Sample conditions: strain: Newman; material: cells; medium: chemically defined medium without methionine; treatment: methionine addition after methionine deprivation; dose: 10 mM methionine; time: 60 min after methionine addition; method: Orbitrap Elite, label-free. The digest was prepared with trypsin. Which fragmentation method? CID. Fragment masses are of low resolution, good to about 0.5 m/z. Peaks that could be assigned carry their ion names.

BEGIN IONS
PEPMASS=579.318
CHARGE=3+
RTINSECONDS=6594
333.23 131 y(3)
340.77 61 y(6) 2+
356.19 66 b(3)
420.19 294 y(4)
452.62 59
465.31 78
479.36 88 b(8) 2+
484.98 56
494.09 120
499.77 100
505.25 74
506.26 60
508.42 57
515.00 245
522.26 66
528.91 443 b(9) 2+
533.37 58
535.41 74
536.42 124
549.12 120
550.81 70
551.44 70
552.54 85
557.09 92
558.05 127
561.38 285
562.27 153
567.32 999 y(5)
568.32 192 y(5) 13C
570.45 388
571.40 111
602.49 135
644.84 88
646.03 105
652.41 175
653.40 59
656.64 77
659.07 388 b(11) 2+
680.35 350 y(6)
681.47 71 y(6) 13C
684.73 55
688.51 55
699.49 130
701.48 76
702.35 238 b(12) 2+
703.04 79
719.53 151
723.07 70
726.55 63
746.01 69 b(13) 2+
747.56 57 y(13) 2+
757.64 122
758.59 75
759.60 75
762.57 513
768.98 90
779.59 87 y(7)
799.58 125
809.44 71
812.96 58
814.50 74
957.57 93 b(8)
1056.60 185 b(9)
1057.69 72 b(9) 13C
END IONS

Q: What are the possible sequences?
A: KNIPFDELVLFSSAR (0.99)

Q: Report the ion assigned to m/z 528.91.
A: m/z 528.91 is assigned as b(9) 2+, that is, the first 9 residues (KNIPFDELV), charge 2+.

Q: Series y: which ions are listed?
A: y3, y4, y5, y6, y7 and y13.

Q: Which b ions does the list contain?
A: b3, b8, b9, b11, b12 and b13.

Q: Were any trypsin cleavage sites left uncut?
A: Total missed: 1 (after K1).